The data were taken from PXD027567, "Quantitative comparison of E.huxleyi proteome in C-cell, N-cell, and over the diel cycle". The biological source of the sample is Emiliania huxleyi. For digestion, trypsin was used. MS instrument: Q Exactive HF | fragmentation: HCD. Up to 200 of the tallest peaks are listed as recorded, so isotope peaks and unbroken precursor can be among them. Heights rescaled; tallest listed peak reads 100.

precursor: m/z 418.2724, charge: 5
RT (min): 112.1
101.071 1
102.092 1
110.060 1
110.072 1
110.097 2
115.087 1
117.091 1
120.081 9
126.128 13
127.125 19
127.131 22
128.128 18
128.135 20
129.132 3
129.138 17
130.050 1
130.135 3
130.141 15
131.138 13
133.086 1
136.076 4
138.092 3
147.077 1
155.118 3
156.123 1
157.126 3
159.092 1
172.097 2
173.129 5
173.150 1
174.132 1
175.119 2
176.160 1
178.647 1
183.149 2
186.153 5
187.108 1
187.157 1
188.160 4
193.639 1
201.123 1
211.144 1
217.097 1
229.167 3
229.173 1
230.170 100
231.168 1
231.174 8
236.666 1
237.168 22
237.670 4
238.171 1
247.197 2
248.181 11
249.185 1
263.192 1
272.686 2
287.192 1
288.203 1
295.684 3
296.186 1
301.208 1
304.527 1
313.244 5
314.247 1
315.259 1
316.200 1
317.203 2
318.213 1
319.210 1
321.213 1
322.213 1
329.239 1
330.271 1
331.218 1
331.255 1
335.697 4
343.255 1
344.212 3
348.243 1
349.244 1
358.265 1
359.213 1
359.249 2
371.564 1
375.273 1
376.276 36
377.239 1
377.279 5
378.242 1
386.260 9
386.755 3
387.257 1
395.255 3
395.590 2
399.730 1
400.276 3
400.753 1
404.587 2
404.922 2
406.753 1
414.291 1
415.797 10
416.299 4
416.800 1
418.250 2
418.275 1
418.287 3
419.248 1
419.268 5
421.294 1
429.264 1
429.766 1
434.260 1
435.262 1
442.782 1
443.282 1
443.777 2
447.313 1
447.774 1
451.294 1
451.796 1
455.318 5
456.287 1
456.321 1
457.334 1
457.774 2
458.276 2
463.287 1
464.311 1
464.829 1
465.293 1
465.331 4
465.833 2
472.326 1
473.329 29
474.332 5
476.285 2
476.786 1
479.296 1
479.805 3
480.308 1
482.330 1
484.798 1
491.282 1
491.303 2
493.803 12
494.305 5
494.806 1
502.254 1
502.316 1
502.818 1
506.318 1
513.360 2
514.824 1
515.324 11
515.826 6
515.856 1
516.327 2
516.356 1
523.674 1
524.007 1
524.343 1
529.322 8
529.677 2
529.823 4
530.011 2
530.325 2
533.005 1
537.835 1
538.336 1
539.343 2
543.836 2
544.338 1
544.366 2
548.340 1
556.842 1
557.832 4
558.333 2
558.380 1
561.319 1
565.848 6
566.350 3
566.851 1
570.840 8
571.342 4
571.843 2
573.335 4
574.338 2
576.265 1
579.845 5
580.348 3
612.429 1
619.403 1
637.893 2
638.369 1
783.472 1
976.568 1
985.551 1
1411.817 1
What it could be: no reliable match
Precursor neutral mass: 2086.326 Da